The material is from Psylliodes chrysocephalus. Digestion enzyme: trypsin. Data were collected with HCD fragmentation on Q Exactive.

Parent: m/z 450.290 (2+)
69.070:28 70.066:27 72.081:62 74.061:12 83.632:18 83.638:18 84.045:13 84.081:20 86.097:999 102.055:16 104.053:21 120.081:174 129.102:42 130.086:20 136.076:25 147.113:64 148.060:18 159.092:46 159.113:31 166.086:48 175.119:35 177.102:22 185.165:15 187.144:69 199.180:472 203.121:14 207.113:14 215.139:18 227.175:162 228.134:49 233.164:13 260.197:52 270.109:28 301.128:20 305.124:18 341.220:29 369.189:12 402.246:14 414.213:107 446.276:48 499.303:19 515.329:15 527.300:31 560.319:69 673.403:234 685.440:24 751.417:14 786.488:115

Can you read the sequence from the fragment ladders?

Precursor record: m/z 450.290 | charge 2+ | neutral mass 898.565 Da.

y series, read from the C-terminus, starting from water plus a proton (19.018):
y1 147.113: +128.095 = K
y2 260.197: +113.084 = L/I
y3 446.276: +186.079 = W
y4 560.319: +114.043 = N
y5 673.403: +113.084 = L/I
y6 786.488: +113.085 = L/I
From the end of the y ladder to the whole peptide (MH+): 113.08 = L/I

Sequence matched: ILLNWIK (theoretical mass 898.564 Da). The masses do not tell L from I, so that choice is not read from the ladders.

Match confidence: near certain
Fragment annotation: 147.113 [y1] | 260.197 [y2] | 446.276 [y3] | 560.319 [y4] | 673.403 [y5] | 786.488 [y6] | 227.175 [b2] | 129.102 [y1-H2O] | 130.086 [y1-NH3] | 199.180 [a2] | 228.134 [internal LN] | 301.128 [internal NW] | 341.220 [internal LLN] | 414.213 [internal LNW] | 527.300 [internal LLNW] | 84.081 [immonium K-NH3] | 86.097 [immonium L/I] | 159.092 [immonium W]